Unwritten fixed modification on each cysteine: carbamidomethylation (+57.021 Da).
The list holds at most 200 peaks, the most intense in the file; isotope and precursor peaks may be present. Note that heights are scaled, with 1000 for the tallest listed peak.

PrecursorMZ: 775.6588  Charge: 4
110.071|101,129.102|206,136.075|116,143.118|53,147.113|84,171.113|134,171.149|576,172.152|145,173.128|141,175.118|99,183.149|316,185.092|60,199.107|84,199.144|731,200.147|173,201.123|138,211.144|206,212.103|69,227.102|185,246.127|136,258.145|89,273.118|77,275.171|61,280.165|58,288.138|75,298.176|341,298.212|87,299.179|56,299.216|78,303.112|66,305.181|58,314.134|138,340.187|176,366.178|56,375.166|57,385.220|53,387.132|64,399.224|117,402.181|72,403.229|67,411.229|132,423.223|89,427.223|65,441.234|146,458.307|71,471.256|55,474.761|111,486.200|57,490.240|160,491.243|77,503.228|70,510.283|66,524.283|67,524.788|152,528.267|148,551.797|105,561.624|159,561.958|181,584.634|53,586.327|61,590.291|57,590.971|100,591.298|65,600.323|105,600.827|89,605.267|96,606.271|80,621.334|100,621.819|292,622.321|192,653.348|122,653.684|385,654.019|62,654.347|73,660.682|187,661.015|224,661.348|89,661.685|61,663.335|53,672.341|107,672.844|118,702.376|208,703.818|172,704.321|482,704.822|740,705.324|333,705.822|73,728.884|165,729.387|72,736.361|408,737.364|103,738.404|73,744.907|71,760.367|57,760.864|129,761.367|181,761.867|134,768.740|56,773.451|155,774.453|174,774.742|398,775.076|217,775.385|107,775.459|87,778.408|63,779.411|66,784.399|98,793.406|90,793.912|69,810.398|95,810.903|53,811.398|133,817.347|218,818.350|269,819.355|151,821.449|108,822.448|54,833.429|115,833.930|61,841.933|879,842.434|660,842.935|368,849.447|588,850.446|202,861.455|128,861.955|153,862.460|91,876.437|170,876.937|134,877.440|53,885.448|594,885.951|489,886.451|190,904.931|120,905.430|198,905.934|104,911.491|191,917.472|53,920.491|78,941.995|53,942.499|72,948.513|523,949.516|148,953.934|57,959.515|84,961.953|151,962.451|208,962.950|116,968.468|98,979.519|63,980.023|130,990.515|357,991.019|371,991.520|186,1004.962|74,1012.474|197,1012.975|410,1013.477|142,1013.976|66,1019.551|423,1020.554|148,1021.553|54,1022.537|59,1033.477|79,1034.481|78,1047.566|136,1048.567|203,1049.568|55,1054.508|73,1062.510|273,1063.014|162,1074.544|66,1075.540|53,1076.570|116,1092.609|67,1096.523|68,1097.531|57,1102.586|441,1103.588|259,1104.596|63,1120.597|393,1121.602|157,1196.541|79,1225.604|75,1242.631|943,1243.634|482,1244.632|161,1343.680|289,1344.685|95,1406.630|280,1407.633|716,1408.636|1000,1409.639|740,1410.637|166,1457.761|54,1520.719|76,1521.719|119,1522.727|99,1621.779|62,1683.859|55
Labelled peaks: 147.113 y1, 275.171 y2, 403.229 y3, 702.376 y6, 959.515 y8, 1074.544 y9, 1242.631 y11, 621.819 y11++, 1343.680 y12, 672.341 y12++, 728.884 y13++, 793.406 y14++, 841.933 y15++, 561.624 y15+++, 885.448 y16++, 941.995 y17++, 990.515 y18++, 660.682 y18+++, 171.113 b2, 621.334 b6, 736.361 b7, 849.447 b8, 948.513 b9, 474.761 b9++, 1019.551 b10, 510.283 b10++, 1120.597 b11, 129.102 y1-H2O, 258.145 y2-NH3, 385.220 y3-H2O, 471.256 y8-H2O++, 1225.604 y11-NH3, 663.335 y12-H2O++, 784.399 y14-H2O++, 876.437 y16-H2O++, 1102.586 b11-H2O, 551.797 b11-H2O++, 600.323 b12-H2O++, 920.491 b18-H2O++, 143.118 a2, 821.449 a8, 1092.609 a11, 280.165 internal PIS-H2O, 298.176 internal PIS, 314.134 internal SPE, 340.187 internal PEL, 366.178 internal LHD, 399.224 internal DIVA, 441.234 internal PELT, 110.071 imm. H, 299.179 internal PIS isotope, 561.958 y15+++ isotope, 600.827 b12-H2O++ isotope, 622.321 y11++ isotope, 661.015 y18+++ isotope, 661.348 y18+++ 2nd isotope, 661.685 y18+++ 3rd isotope, 672.844 y12++ isotope, 729.387 y13++ isotope, 737.364 b7 isotope, 793.912 y14++ isotope, 822.448 a8 isotope, 842.434 y15++ isotope, 842.935 y15++ 2nd isotope, 850.446 b8 isotope, 876.937 y16-H2O++ isotope, 877.440 y16-H2O++ 2nd isotope, 885.951 y16++ isotope, 886.451 y16++ 2nd isotope, 942.499 y17++ isotope, 949.516 b9 isotope, 991.019 y18++ isotope, 991.520 y18++ 2nd isotope, 1020.554 b10 isotope, 1021.553 b10 2nd isotope, 1075.540 y9 isotope, 1103.588 b11-H2O isotope, 1104.596 b11-H2O 2nd isotope, 1121.602 b11 isotope, 1243.634 y11 isotope, 1244.632 y11 2nd isotope, 1344.685 y12 isotope
Peptide call: VAEALHDIVATPISPELTPADEKGEIQQK
Est. probability: 0.99
Modified residues: none; Chemical formula: C136H223N35O47; Share of listed intensity explained: 46%; Observed mass: 3098.606 Da

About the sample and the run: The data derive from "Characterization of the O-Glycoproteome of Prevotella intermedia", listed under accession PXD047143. organism=Prevotella intermedia ATCC 25611 = DSM 20706. For digestion, trypsin was used. The mass spectrometer was Orbitrap Fusion Lumos.